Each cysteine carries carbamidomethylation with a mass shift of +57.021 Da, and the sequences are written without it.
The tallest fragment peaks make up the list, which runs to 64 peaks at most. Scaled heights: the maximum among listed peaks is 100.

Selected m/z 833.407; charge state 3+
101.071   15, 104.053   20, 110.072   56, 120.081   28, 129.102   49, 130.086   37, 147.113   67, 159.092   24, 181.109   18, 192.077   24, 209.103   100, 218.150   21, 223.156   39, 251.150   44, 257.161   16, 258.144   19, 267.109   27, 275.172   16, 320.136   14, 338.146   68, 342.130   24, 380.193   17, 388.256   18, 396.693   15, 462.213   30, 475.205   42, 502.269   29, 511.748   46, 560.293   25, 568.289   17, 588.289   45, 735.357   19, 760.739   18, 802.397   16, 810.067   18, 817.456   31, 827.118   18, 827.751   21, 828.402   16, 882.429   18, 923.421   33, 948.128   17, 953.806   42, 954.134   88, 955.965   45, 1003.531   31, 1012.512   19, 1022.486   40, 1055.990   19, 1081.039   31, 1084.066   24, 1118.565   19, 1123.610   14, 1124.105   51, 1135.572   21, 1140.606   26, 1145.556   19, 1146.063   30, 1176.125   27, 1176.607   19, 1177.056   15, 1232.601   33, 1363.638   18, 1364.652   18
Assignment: AHEHIFGMVLMNDWSARDIQK - 0.99
Matched intensity: 74%; Backbone bonds with an ion: 16 of 20; Source protein: Fumarylacetoacetase (FAH, P16930); Residues: 221-241; Taxon: Homo sapiens
Peak identities:
101.071   15 immonium Q, 104.053   20 immonium M, 110.072   56 immonium H, 120.081   28 immonium F, 129.102   49 y1-H2O, 130.086   37 y1-NH3, 147.113   67 y1, 159.092   24 immonium W, 181.109   18 a2, 192.077   24 n/a, 209.103   100 b2, 218.150   21 n/a, 223.156   39 internal HI-CO, 251.150   44 internal HI, 257.161   16 y2-H2O, 258.144   19 y2-NH3, 267.109   27 internal HE, 275.172   16 y2, 320.136   14 b3-H2O, 338.146   68 b3, 342.130   24 n/a, 380.193   17 internal EHI, 388.256   18 y3, 396.693   15 b7++, 462.213   30 b8++, 475.205   42 b4, 502.269   29 y8++, 511.748   46 b9++, 560.293   25 a5, 568.289   17 b10++, 588.289   45 b5, 735.357   19 b6, 760.739   18 n/a, 802.397   16 n/a, 810.067   18 n/a, 817.456   31 y7, 827.118   18 n/a, 827.751   21 n/a, 828.402   16 n/a, 882.429   18 y15++, 923.421   33 b8, 948.128   17 n/a, 953.806   42 n/a, 954.134   88 n/a, 955.965   45 y16++, 1003.531   31 y8, 1012.512   19 y17++, 1022.486   40 b9, 1055.990   19 b18++, 1081.039   31 y18++, 1084.066   24 n/a, 1118.565   19 y9, 1123.610   14 n/a, 1124.105   51 n/a, 1135.572   21 b10, 1140.606   26 n/a, 1145.556   19 y19++, 1146.063   30 y19++ iso1, 1176.125   27 n/a, 1176.607   19 n/a, 1177.056   15 n/a, 1232.601   33 y10, 1363.638   18 y11, 1364.652   18 y11 iso1

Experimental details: The sample derives from Homo sapiens. Recorded for this sample: method: Q Exactive, LC-MS/MS. Cleavage enzyme: trypsin. Fragmentation was carried out by HCD.